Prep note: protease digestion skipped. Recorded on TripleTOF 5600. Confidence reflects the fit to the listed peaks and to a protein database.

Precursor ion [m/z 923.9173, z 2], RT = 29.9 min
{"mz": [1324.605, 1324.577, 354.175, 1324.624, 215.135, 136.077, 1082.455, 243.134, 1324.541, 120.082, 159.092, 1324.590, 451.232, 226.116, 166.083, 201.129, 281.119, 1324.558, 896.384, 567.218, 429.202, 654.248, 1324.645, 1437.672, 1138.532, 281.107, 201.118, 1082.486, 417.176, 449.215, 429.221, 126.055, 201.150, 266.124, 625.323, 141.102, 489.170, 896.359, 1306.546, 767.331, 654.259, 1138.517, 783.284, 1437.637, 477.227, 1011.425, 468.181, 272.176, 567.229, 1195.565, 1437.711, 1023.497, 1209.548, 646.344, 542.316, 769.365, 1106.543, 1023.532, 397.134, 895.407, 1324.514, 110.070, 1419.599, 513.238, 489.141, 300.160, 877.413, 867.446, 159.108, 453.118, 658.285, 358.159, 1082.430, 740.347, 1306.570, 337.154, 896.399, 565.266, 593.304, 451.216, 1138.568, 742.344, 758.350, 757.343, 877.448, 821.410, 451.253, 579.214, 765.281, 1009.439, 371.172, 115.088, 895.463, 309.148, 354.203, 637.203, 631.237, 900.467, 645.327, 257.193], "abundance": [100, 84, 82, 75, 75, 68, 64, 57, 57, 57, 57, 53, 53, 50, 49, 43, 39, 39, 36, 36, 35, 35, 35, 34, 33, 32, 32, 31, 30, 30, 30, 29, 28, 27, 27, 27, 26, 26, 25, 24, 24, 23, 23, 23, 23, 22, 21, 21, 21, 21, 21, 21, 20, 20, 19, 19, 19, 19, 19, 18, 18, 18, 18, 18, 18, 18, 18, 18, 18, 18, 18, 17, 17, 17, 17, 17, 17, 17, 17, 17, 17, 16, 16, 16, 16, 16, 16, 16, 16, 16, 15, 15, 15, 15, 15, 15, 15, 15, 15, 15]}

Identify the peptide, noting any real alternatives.
IEWLESHQDADIEDF
Confidence in the match: 0.99

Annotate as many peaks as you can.
166.083 = y1 +F, 281.119 = y2 +D, 243.134 = b2 +IE, 429.221 = b3 +W, 542.316 = b4 +L, 758.350 = b6 +ES, 895.407 = b7 +H, 1023.497 = b8 +Q, 1138.517 = b9 +D, 1209.548 = b10 +A, 1324.577 = b11 +D, 1437.672 = b12 +I, 740.347 = b6-H2O, 877.413 = b7-H2O, 1306.570 = b11-H2O, 654.259 = b11-NH3²⁺, 1419.599 = b12-H2O, 215.135 = a2, 867.446 = a7, 300.160 = internal ADI, 358.159 = internal DIE, 429.202 = internal ADIE, 468.181 = internal SHQD, 110.070 = imm(H), 120.082 = imm(F), 159.092 = imm(W)